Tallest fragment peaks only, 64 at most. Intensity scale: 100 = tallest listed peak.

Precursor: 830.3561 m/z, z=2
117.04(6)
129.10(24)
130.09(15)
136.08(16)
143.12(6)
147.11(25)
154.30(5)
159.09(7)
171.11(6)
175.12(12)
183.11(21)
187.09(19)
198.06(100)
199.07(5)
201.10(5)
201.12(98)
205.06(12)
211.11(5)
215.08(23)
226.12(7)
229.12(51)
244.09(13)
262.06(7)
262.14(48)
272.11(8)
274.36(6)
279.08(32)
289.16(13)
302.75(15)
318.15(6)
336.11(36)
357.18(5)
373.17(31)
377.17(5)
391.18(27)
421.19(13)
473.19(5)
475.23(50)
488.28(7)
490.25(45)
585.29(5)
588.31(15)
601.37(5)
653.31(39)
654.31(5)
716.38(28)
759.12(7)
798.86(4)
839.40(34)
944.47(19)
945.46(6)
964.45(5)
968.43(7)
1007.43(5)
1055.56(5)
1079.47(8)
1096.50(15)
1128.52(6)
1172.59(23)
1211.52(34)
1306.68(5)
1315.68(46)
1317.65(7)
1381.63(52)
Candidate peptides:
  MM[Oxidation]GLDQEWYVEDK (0.70)
  M[Oxidation]MGLDQEWYVEDK (0.30)
The site of the modification is ambiguous.
Protein match: Larval serum protein 1 gamma chain (Lsp1gamma, P11997)
Location: 224-236
Species: Drosophila melanogaster
Precursor neutral mass: 1658.698 Da
Labelled peaks, assuming the first: 129.10 -> y_1-18; 130.09 -> y_1-17; 136.08 -> Imm-Y; 147.11 -> y_1; 159.09 -> Imm-W; 215.08 -> b_2-64; 262.14 -> y_2; 272.11 -> b_3-64; 279.08 -> b_2; 318.15 -> int M[Oxidation]GL; 336.11 -> b_3; 357.18 -> int LDQ; 373.17 -> y_3-18; 391.18 -> y_3; 490.25 -> y_4; 653.31 -> y_5; 839.40 -> y_6; 968.43 -> y_7; 1079.47 -> y_8-17; 1096.50 -> y_8; 1211.52 -> y_9; 1381.63 -> y_11

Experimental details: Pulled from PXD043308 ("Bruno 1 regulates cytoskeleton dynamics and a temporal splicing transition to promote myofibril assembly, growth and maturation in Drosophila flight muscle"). The origin of the sample is Drosophila melanogaster. Conditions of this sample: material: flight muscle. The digest was prepared with trypsin. Which instrument and fragmentation? Q Exactive HF and HCD.